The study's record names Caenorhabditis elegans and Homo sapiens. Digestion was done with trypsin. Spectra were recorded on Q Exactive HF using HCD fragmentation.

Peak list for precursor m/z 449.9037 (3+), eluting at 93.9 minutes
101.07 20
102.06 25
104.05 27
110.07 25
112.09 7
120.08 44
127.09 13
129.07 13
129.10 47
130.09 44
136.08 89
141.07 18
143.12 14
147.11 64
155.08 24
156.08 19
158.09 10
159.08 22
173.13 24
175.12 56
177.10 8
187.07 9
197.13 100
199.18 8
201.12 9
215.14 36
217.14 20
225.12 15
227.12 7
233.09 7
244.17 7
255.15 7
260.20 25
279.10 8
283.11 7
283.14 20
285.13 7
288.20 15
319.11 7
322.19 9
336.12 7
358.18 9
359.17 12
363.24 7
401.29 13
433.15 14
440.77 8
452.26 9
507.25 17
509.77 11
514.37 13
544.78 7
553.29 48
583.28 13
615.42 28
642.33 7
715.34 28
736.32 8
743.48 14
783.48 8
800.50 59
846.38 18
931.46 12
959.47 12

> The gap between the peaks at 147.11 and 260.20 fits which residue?
A residue mass of 113.08, that of leucine or isoleucine (L/I), matches the observed gap of 113.09.

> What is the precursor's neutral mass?
In daltons, 1346.689, from (m/z − 1.00728) × 3.

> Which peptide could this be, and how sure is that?
ELSDRLNEMLK (prob. 99%)

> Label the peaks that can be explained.
a1: 102.06
immonium M: 104.05
immonium R-NH3: 112.09
y1-H2O: 129.10
y1-NH3: 130.09
y1: 147.11
a2: 215.14
b2-H2O: 225.12
y2: 260.20
y7 2+: 452.26
y8 2+: 509.77
y9-NH3 2+: 544.78
y9 2+: 553.29
b5-H2O: 583.28

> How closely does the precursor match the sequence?
The m/z should be 449.9027 in theory, so the error is +2.1 ppm.

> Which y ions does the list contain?
y1, y2, y7, y8 and y9.

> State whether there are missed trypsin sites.
The peptide has 1, after R5.